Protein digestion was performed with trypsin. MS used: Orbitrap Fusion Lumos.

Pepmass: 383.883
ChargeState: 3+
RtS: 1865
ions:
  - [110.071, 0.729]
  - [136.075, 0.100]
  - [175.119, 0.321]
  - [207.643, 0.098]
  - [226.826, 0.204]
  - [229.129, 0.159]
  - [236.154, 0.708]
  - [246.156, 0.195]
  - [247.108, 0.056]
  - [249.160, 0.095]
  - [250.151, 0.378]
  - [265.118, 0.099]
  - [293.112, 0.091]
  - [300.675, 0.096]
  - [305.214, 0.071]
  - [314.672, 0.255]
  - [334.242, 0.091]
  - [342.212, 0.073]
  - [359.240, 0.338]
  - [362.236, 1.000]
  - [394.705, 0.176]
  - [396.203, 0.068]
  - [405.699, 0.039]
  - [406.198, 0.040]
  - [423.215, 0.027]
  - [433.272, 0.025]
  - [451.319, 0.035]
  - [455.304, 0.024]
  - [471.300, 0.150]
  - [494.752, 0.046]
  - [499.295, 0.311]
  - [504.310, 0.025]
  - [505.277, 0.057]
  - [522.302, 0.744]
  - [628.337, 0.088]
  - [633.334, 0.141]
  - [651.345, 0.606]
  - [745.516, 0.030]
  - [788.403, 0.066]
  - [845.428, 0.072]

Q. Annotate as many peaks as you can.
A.
y1 +R: 175.12
y2 +A: 246.16
y3 +L: 359.24
y4 +Y: 522.30
y5 +E: 651.35
y6 +H: 788.40
y6++: 394.71
b1 +(+304.21)-G: 362.24
b2 +H: 499.30
b2++: 250.15
b3 +E: 628.34
b3++: 314.67
b4++ +Y: 396.20
y2-NH3: 229.13
y3-NH3: 342.21
y4-NH3: 505.28
y5-H2O: 633.33
a1: 334.24
a2: 471.30
int EY-CO: 265.12
int EY: 293.11
int EYL: 406.20
immonium H: 110.07
immonium Y: 136.08
intact tag: 305.21

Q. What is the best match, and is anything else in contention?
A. (+304.21)-GHEYLAR 0.99

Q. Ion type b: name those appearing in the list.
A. b1, b2, b3 and b4.

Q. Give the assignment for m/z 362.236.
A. m/z 362.236 is labelled b1, which refers to the first residue (G), charge 1+.

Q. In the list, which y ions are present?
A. y1, y2, y3, y4, y5 and y6.

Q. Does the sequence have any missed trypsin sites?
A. The peptide contains none.